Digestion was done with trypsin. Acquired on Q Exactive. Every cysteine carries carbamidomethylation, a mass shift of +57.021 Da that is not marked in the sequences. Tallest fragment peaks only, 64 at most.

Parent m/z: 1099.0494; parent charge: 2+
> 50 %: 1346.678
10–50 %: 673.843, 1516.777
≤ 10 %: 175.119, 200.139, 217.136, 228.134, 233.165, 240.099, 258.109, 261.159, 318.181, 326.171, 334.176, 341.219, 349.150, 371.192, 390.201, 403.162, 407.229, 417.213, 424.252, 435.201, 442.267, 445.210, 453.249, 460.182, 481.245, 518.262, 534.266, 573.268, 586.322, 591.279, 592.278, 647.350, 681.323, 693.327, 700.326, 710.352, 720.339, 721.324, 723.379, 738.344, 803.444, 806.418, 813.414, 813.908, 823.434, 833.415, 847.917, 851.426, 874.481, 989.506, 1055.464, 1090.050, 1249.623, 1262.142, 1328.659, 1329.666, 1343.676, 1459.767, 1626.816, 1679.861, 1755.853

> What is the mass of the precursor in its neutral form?
2196.084 Da, i.e. (m/z − 1.00728) × 2.

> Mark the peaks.
175.119 [y1 +R], 435.201 [y3 +ME], 534.266 [y4 +V], 647.350 [y5 +L], 803.444 [y7 +GV], 874.481 [y8 +A], 989.506 [y9 +D], 1249.623 [y11 +PY], 1346.678 [y12 +P], 673.843 [y12++], 1459.767 [y13 +L], 1516.777 [y14 +G], 1679.861 [y15 +Y], 261.159 [b2 +FI], 390.201 [b3 +E], 518.262 [b4 +Q], 681.323 [b5 +Y], 738.344 [b6 +G], 851.426 [b7 +L], 1328.659 [y12-H2O], 720.339 [b6-H2O], 721.324 [b6-NH3], 833.415 [b7-H2O], 233.165 [a2], 710.352 [a6], 823.434 [a7], 1090.050 [precursor-H2O++], 228.134 [int. AGV], 240.099 [int. EQ-H2O], 258.109 [int. EQ], 334.176 [int. YGL], 341.219 [int. AGVL], 349.150 [int. QYG], 371.192 [int. IEQ], 1329.666 [y12-H2O isotope]

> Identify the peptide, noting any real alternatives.
* FIEQYGLPPYDAGVLVMER (0.99)

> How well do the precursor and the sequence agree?
Calc. m/z 1099.0535, error -3.8 ppm.

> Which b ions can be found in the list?
b2, b3, b4, b5, b6 and b7.